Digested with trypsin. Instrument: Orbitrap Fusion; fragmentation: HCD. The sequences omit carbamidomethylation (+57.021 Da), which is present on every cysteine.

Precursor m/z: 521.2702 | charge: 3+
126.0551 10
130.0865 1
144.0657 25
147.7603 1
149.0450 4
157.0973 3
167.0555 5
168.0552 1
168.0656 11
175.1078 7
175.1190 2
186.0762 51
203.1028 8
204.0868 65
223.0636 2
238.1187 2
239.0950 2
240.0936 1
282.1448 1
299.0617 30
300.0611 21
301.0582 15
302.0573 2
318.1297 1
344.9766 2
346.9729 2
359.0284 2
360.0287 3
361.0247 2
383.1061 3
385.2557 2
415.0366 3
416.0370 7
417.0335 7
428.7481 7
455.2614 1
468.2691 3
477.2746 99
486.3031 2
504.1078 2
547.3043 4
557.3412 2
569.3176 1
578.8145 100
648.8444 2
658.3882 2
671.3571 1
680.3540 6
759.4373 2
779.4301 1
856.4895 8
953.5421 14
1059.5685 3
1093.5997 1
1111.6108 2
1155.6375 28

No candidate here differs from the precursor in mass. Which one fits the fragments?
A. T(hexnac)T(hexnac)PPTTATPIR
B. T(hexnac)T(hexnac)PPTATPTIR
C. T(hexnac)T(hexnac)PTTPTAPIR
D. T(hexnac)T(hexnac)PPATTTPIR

Answer A: T(hexnac)T(hexnac)PPTTATPIR. Ion types: b and y; matched: 10 for A, 8 for B, 7 for C and 8 for D.

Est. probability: 90%
Matched peaks: 175.1190 = y1 | 385.2557 = y3 | 486.3031 = y4 | 557.3412 = y5 | 658.3882 = y6 | 759.4373 = y7 | 856.4895 = y8 | 428.7481 = y8^2 | 953.5421 = y9 | 477.2746 = y9^2 | 468.2691 = y9-H2O^2